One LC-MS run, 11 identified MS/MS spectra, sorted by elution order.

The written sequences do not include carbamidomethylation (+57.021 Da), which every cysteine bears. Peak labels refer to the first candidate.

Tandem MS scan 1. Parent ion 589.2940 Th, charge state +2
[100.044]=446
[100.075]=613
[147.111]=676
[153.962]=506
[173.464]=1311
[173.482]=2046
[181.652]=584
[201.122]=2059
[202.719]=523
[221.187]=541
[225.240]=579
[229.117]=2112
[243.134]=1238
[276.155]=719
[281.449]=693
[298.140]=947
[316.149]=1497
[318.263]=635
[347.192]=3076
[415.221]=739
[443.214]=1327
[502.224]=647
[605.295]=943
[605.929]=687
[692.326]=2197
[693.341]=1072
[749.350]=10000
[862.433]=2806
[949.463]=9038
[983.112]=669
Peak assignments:
- y(6), 605.295
- y(7) +S, 692.326
- y(8) +G, 749.350
- y(9) +L, 862.433
- y(10) +S, 949.463
- b(2) +VE, 229.117
- b(3) +S, 316.149
- b(3)-H2O, 298.140
- a(2), 201.122
Sequences that fit:
1. VESLGSNSGATR 90%
Modified residues: none; Backbone bonds with an ion: 5 of 11; Source protein: Peptidyl-prolyl cis-trans isomerase (ppi1, B6JYP9)

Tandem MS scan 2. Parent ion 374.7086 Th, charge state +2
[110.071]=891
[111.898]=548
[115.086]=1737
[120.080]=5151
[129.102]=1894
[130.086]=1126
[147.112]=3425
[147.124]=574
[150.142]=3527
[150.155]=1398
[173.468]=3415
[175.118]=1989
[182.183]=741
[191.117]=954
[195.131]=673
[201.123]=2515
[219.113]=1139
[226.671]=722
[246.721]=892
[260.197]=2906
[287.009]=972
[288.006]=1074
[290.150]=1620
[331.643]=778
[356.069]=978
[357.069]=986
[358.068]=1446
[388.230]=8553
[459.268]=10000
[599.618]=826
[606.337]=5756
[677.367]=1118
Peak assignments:
- y(1) +R, 175.118
- y(4) +AAA, 388.230
- y(5) +A, 459.268
- y(6) +F, 606.337
- y(7) +A, 677.367
- b(3) +AAF, 290.150
- a(2), 115.086
- internal AF-CO, 191.117
- internal AF, 219.113
- immonium F, 120.080
Sequences that fit:
1. AAFAAAAR 99%
Modified residues: none; Backbone bonds with an ion: 5 of 7; Source protein: Small ribosomal subunit protein uS5 (rps2, B6K6X5)

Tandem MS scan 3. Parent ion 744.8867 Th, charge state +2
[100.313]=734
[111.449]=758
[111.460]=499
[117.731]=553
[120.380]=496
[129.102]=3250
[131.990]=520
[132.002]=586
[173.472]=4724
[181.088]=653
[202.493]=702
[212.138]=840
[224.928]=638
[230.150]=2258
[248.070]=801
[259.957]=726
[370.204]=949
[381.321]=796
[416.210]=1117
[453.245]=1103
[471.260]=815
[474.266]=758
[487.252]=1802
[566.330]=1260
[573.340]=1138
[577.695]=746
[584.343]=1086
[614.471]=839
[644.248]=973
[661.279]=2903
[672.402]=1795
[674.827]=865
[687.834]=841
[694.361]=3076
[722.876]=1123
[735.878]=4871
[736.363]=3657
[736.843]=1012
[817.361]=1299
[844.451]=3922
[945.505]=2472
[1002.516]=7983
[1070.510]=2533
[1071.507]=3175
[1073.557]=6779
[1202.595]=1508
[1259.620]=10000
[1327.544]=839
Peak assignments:
- y(4), 474.266
- y(5) +V, 573.340
- y(6) +V, 672.402
- y(8) +GD, 844.451
- y(9) +T, 945.505
- y(10) +G, 1002.516
- y(11) +A, 1073.557
- y(12) +E, 1202.595
- y(13) +G, 1259.620
- y(14)²⁺ +K, 694.361
- b(2) +TK, 230.150
- b(4) +GE, 416.210
- b(5) +A, 487.252
- b(9), 817.361
- b(2)-H2O, 212.138
- p-H2O²⁺, 735.878
- p-NH3²⁺, 736.363
Sequences that fit:
1. TKGEAGTGDVVEAVR 99%
Modified residues: none; Backbone bonds with an ion: 10 of 14; Source protein: pyridoxal 5'-phosphate synthase (glutamine hydrolyzing) (snz1, B6JV77)

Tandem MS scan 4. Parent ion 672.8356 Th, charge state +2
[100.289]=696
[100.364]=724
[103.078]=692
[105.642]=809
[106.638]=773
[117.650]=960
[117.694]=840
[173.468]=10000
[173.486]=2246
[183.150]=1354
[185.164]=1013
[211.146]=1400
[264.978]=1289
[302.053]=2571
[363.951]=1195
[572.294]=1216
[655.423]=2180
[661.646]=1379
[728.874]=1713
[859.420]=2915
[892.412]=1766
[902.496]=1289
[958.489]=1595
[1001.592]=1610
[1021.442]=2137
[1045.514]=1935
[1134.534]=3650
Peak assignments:
- y(8), 859.420
- y(9) +V, 958.489
- y(10) +S, 1045.514
Sequences that fit:
1. (ac)-ASVSVSPNEVGEK 90%
2. PIIEDDDGTTIR 5%
More than one sequence is compatible with the scan.
Modified residues: acetylation on the N-terminus; Backbone bonds with an ion: 3 of 12; Source protein: ADP/ATP translocase (anc1, B6JZL0)

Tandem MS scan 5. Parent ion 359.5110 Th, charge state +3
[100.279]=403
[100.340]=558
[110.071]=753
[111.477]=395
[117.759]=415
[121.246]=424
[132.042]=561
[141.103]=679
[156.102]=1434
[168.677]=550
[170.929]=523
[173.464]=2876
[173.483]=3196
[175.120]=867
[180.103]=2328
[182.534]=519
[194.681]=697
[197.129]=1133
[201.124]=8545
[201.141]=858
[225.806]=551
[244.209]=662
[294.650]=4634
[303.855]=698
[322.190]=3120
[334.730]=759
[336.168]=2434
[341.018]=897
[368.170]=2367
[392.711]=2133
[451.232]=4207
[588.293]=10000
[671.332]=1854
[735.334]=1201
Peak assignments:
- y(1) +R, 175.120
- y(2) +F, 322.190
- y(3) +E, 451.232
- y(4) +H, 588.293
- y(4)²⁺, 294.650
- y(5) +M(ox), 735.334
- y(5)²⁺, 368.170
- y(5)-CH4SO, 671.332
- y(5)-CH4SO²⁺, 336.168
- a(2), 201.124
- immonium H, 110.071
Sequences that fit:
1. DILM(ox)HEFR 99%
Modified residues: oxidation on M4; Backbone bonds with an ion: 5 of 7; Source protein: ATP-dependent RNA helicase eIF4A (tif1, B6K7Q6)

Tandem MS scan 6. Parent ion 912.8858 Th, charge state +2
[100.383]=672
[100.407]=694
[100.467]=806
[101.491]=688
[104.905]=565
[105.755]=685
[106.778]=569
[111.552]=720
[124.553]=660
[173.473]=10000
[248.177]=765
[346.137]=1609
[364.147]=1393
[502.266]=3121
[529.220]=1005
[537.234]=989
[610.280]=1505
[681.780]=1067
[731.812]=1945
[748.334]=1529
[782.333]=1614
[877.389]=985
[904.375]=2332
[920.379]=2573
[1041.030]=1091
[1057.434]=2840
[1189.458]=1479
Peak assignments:
- y(4), 502.266
- y(6) +MD, 748.334
- y(8) +GD, 920.379
- y(9) +H, 1057.434
- y(9)²⁺, 529.220
- y(12)²⁺ +SSM, 681.780
- b(3) +DFT, 364.147
- b(3)-H2O, 346.137
Sequences that fit:
1. DFTVSSMHGDMDQAQR 90%
Modified residues: none; Backbone bonds with an ion: 6 of 15; Source protein: ATP-dependent RNA helicase eIF4A (tif1, B6K7Q6)

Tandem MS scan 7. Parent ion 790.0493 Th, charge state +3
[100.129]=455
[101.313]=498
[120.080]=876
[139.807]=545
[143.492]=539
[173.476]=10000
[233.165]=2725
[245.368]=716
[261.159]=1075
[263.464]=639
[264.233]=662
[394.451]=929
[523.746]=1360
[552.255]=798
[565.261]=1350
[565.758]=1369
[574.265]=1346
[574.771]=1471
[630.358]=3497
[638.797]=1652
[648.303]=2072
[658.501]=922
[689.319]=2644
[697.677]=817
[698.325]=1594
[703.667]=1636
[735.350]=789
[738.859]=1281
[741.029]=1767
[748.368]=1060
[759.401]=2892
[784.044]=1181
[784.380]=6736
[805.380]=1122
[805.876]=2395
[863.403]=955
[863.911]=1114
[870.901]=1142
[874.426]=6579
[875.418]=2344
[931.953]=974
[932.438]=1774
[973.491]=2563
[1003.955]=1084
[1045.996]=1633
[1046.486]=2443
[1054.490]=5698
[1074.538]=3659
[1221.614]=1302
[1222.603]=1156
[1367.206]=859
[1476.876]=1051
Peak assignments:
- y(6), 630.358
- y(7) +E, 759.401
- y(8) +D, 874.426
- y(9) +V, 973.491
- y(10) +T, 1074.538
- y(11) +F, 1221.614
- y(15)²⁺, 863.403
- y(16)²⁺ +H, 931.953
- y(19)²⁺ +GTS, 1054.490
- y(20)³⁺ +L, 741.029
- b(2) +FL, 261.159
- b(9), 1046.486
- b(9)²⁺, 523.746
- b(10)²⁺ +T, 574.265
- b(12)²⁺ +FT, 698.325
- b(14)²⁺ +VD, 805.380
- y(19)-NH3²⁺, 1045.996
- b(10)-H2O²⁺, 565.261
- b(11)-H2O²⁺, 638.797
- b(12)-H2O²⁺, 689.319
- b(13)-H2O²⁺, 738.859
- a(2), 233.165
- p-H2O³⁺, 784.044
- p-NH3³⁺, 784.380
- immonium F, 120.080
- b(10)-H2O²⁺ iso1, 565.758
- b(10)²⁺ iso1, 574.771
- y(15)²⁺ iso1, 863.911
Sequences that fit:
1. FLGTSHHEHTFTVDEGLDAVR 99%
Modified residues: none; Backbone bonds with an ion: 11 of 20; Source protein: asparagine synthase (glutamine-hydrolyzing) (asn1, B6K745)

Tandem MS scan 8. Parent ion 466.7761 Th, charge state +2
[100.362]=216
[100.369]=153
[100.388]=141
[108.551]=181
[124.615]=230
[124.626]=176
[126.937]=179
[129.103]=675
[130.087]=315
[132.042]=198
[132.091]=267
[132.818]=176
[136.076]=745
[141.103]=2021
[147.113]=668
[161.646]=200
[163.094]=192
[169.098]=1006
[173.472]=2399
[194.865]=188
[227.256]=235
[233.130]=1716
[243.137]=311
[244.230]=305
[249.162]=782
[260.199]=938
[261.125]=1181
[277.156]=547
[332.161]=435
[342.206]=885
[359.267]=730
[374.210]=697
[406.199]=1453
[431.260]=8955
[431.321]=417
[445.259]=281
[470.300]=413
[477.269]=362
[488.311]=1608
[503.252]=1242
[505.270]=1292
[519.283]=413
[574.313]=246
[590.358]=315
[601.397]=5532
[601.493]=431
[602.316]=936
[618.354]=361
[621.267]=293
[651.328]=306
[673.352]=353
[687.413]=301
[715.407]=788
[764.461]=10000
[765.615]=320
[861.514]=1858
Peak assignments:
- y(1) +K, 147.113
- y(2) +L, 260.199
- y(3) +V, 359.267
- y(4) +E, 488.311
- y(5) +L, 601.397
- y(6) +Y, 764.461
- y(7) +P, 861.514
- y(7)²⁺, 431.260
- b(2) +AP, 169.098
- b(3) +Y, 332.161
- y(1)-H2O, 129.103
- y(1)-NH3, 130.087
- y(4)-H2O, 470.300
- a(2), 141.103
- internal PY-CO, 233.130
- internal LE, 243.137
- internal YL-CO, 249.162
- internal PY, 261.125
- internal YL, 277.156
- internal LEV, 342.206
- internal PYL, 374.210
- internal YLE, 406.199
- internal PYLE, 503.252
- internal YLEV, 505.270
- internal PYLEVL, 715.407
- immonium Y, 136.076
Sequences that fit:
1. APYLEVLK 99%
Modified residues: none; Backbone bonds with an ion: 7 of 7; Source protein: Acetyl-CoA/biotin carboxylase (cut6, B6K3W9)

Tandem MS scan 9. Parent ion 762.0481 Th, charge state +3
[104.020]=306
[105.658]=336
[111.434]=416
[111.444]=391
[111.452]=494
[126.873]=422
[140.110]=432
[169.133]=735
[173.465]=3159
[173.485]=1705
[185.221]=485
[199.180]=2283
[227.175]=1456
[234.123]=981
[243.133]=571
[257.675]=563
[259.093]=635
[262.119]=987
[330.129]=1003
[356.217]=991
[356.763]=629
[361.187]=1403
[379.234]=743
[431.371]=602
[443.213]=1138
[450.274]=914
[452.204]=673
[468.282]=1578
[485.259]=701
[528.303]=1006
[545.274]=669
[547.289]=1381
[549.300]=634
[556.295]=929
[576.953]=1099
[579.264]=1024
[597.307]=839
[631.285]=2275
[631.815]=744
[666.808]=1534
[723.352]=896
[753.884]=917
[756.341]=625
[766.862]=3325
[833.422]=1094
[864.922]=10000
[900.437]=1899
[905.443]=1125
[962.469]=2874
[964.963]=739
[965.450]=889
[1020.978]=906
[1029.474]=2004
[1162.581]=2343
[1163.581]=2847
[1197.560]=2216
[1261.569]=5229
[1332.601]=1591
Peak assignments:
- y(4), 579.264
- y(10), 1261.569
- y(10)²⁺, 631.285
- y(11) +A, 1332.601
- y(11)²⁺, 666.808
- y(12)²⁺ +I, 723.352
- y(13)²⁺ +S, 766.862
- y(15)²⁺ +PV, 864.922
- y(16)²⁺ +A, 900.437
- y(17)²⁺ +E, 964.963
- y(18)²⁺ +E, 1029.474
- b(2) +II, 227.175
- b(3) +E, 356.217
- b(4) +E, 485.259
- b(5) +A, 556.295
- y(10)-CH4SO, 1197.560
- y(18)-NH3²⁺, 1020.978
- a(2), 199.180
- a(5), 528.303
- internal IE, 243.133
- internal EE, 259.093
- internal EEA, 330.129
- internal IEEA, 443.213
- internal PVSIA, 468.282
Sequences that fit:
1. IIEEAPVSIAPAETFHQM(ox)ER 90%
Modified residues: oxidation on M18; Backbone bonds with an ion: 9 of 19; Source protein: Acetyl-CoA/biotin carboxylase (cut6, B6K3W9)

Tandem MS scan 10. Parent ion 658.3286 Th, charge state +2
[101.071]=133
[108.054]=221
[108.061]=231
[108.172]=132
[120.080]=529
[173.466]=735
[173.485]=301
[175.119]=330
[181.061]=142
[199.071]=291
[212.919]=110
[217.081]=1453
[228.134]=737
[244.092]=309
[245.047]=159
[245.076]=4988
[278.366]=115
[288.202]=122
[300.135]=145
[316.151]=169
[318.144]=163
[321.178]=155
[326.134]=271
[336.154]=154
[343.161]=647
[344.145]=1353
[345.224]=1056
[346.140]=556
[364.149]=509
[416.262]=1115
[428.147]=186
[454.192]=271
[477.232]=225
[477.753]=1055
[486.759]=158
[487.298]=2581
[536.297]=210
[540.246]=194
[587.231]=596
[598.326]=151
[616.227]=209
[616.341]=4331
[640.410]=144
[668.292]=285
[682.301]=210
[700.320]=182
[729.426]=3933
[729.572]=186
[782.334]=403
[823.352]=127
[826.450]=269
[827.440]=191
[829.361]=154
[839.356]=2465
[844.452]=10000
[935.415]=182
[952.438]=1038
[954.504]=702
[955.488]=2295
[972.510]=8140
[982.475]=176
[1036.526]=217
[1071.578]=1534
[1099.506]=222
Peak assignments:
- y(1) +R, 175.119
- y(2) +I, 288.202
- y(3) +G, 345.224
- y(4) +A, 416.262
- y(5) +A, 487.298
- y(6) +E, 616.341
- y(7) +L, 729.426
- y(8) +D, 844.452
- y(9) +Q, 972.510
- y(9)²⁺, 486.759
- y(10) +V, 1071.578
- y(10)²⁺, 536.297
- b(2) +DE, 245.076
- b(3) +V, 344.145
- b(5) +QD, 587.231
- b(6) +L, 700.320
- b(7) +E, 829.361
- y(6)-H2O, 598.326
- y(8)-H2O, 826.450
- y(9)-H2O, 954.504
- y(9)-NH3, 955.488
- y(9)-H2O²⁺, 477.753
- b(3)-H2O, 326.134
- b(4)-H2O, 454.192
- b(6)-H2O, 682.301
- a(2), 217.081
- a(3), 316.151
- internal VQ, 228.134
- internal QD, 244.092
- internal VQD, 343.161
- immonium Q, 101.071
Sequences that fit:
1. DEVQDLEAAGIR 99%
Modified residues: none; Backbone bonds with an ion: 10 of 11; Source protein: 5-methyltetrahydropteroyltriglutamate--homocysteine S-methyltransferase (met26, B6K226)

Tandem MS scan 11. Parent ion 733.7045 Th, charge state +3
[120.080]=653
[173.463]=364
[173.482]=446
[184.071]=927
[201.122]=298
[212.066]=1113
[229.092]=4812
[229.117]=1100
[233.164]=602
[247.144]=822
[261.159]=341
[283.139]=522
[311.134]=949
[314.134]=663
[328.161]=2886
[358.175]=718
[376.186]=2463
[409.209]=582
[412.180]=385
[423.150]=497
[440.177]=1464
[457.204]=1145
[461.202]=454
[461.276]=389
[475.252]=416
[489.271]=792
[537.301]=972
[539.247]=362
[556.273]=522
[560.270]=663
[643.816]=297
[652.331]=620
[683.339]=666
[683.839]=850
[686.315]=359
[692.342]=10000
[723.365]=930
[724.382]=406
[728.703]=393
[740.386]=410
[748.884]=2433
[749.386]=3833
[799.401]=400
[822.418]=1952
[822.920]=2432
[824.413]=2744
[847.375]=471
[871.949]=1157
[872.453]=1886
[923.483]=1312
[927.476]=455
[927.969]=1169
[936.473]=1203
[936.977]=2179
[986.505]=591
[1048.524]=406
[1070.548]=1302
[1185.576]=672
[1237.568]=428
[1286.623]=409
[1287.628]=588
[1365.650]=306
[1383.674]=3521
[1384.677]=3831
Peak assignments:
- y(3) +FDK, 409.209
- y(4) +K, 537.301
- y(5) +D, 652.331
- y(6) +A, 723.365
- y(7) +T, 824.413
- y(8) +V, 923.483
- y(9) +F, 1070.548
- y(10) +D, 1185.576
- y(11) +T, 1286.623
- y(11)²⁺, 643.816
- y(12) +P, 1383.674
- y(12)²⁺, 692.342
- y(13)²⁺ +L, 748.884
- y(14)²⁺ +F, 822.418
- y(15)²⁺ +V, 871.949
- y(16)²⁺ +E, 936.473
- b(2) +NN, 229.092
- b(3) +V, 328.161
- b(4) +E, 457.204
- b(5) +V, 556.273
- y(12)-H2O²⁺, 683.339
- y(16)-H2O²⁺, 927.476
- b(2)-NH3, 212.066
- b(3)-NH3, 311.134
- b(4)-NH3, 440.177
- b(5)-NH3, 539.247
- b(6)-NH3, 686.315
- b(7)-NH3, 799.401
- internal VT, 201.122
- internal VE, 229.117
- internal FL-CO, 233.164
- internal VF, 247.144
- internal FL, 261.159
- internal PTD, 314.134
- internal EVF-H2O, 358.175
- internal EVF, 376.186
- internal PTDF, 461.202
- internal VEVF, 475.252
- internal EVFL, 489.271
- internal PTDFV, 560.270
- immonium F, 120.080
- y(12)-H2O²⁺ iso1, 683.839
- y(13)²⁺ iso1, 749.386
- y(14)²⁺ iso1, 822.920
- y(15)²⁺ iso1, 872.453
- y(16)²⁺ iso1, 936.977
- y(11) iso1, 1287.628
- y(12) iso1, 1384.677
Sequences that fit:
1. NNVEVFLPTDFVTADKFDK 99%
Modified residues: none; Backbone bonds with an ion: 15 of 18; Source protein: Phosphoglycerate kinase (pgk1, B6K4U7)

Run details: This one is from Schizosaccharomyces japonicus. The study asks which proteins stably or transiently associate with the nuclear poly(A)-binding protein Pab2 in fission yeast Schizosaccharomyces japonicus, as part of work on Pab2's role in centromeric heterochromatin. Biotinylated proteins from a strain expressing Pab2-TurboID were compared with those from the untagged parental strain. Sample details: material: vegetative cells; genotype: Pab2-TurboID fusion; treatment: bait: Pab2-TurboID proximity labeling; extract: streptavidin enrichment of biotinylated proteins. The digesting enzyme was trypsin. Tandem mass spectra were obtained on Orbitrap Fusion by means of HCD fragmentation.